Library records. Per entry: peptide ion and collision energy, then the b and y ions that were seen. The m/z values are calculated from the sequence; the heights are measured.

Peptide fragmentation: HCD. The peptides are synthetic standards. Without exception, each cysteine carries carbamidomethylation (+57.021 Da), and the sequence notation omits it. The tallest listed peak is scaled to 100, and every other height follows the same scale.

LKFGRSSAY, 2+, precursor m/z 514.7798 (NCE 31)
    182.081  10.00 <y_1>
    242.186  13.00 <b_2>
    253.118  2.00 <y_2>
    389.255  4.00 <b_3>
    458.238  34.01 <y_8 2+>
    640.305  15.00 <y_6>
    776.441  1.00 <b_7>
    787.373  100.00 <y_7>
    847.478  3.00 <b_8>
    915.468  5.00 <y_8>

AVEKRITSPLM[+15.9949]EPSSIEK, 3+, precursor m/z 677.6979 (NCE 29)
    147.113  37.50 <y_1>
    171.113  29.17 <b_2>
    276.155  20.84 <y_2>
    300.155  4.17 <b_3>
    330.682  12.50 <y_6 2+>
    389.239  6.25 <y_3>
    399.745  4.17 <b_7 2+>
    443.261  12.50 <b_8 2+>
    468.721  6.25 <y_8 2+>
    476.271  6.25 <y_4>
    491.788  18.75 <b_9 2+>
    548.330  35.42 <b_10 2+>
    563.304  6.25 <y_5>
    573.789  43.75 <y_10 2+>
    584.352  4.17 <b_5>
    617.305  8.33 <y_11 2+>
    621.847  25.00 <b_11 2+>
    660.356  100.00 <y_6>
    686.369  37.50 <b_12 2+>
    734.895  4.17 <b_13 2+>
    778.411  4.17 <b_14 2+>
    789.399  33.33 <y_7>
    798.483  8.33 <b_7>
    802.422  10.42 <y_14 2+>
    821.927  10.42 <b_15 2+>
    866.469  12.50 <y_15 2+>
    878.469  6.25 <b_16 2+>
    885.515  22.91 <b_8>
    930.990  45.83 <y_16 2+>
    936.434  52.10 <y_8>
    942.990  10.42 <b_17 2+>
    1049.518  8.33 <y_9>
    1095.652  12.50 <b_10>
    1146.571  8.33 <y_10>
    1371.730  4.17 <b_12>

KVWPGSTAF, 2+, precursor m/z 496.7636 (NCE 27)
    166.086  100.00 <y_1>
    228.171  4.00 <b_2>
    237.123  23.00 <y_2>
    284.666  2.00 <b_5 2+>
    338.171  2.00 <y_3>
    414.250  48.00 <b_3>
    425.203  1.00 <y_4>
    511.303  3.00 <b_4>
    568.324  7.00 <b_5>
    579.277  71.00 <y_6>
    655.356  8.00 <b_6>
    756.404  35.01 <b_7>
    765.357  7.00 <y_7>
    827.441  62.01 <b_8>

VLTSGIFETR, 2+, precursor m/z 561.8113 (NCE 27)
    175.119  3.00 <y_1>
    213.160  38.99 <b_2>
    276.167  10.00 <y_2>
    314.207  8.00 <b_3>
    401.239  2.00 <b_4>
    405.209  6.00 <y_3>
    455.735  7.00 <y_8 2+>
    458.261  2.00 <b_5>
    512.277  3.00 <y_9 2+>
    552.278  28.00 <y_4>
    571.345  1.00 <b_6>
    665.362  8.00 <y_5>
    722.383  39.99 <y_6>
    809.415  36.01 <y_7>
    847.456  2.00 <b_8>
    910.463  100.00 <y_8>
    1023.547  7.00 <y_9>

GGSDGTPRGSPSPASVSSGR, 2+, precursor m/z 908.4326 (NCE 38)
    175.119  10.81 <y_1>
    406.204  8.11 <y_4>
    663.342  5.40 <y_7>
    671.347  16.21 <y_14 2+>
    750.382  100.00 <y_16 2+>
    760.395  13.51 <y_8>
    872.386  2.70 <b_10>
    944.480  27.03 <y_10>
    1031.512  8.11 <y_11>
    1056.470  8.11 <b_12>
    1088.533  18.92 <y_12>